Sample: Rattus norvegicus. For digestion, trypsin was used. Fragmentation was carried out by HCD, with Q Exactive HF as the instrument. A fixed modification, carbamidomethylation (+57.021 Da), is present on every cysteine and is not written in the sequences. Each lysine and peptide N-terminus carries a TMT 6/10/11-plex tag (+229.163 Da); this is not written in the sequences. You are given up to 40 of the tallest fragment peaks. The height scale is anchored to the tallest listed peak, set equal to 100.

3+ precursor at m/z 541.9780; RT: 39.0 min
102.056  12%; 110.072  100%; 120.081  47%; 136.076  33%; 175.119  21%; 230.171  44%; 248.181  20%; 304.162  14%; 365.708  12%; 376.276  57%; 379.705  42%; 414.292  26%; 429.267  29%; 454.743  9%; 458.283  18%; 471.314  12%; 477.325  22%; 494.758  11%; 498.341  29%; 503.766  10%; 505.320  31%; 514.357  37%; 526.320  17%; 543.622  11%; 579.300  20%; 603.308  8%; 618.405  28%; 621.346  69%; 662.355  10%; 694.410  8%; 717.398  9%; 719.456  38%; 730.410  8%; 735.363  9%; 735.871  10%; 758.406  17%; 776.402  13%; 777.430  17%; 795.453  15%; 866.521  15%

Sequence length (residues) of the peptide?
A total of 9 residues.

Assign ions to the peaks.
y1 +K (376.276), y2 +E (505.320), y3 +L (618.405), y4 +T (719.456), y5 +F (866.521), b2 +EV (458.283), b3 +Y (621.346), b4 +H (758.406), b4++ (379.705), b6++ +FT (503.766), b6-H2O++ (494.758), a4 (730.410), imm. E (102.056), imm. H (110.072), imm. F (120.081), imm. Y (136.076), whole tag (230.171)

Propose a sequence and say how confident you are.
#1 EVYHFTLEK (prob. 99%)

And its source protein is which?
COP9 signalosome complex subunit 4 (Cops4, Q68FS2), residues 83 to 91.

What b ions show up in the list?
b2, b3, b4 and b6.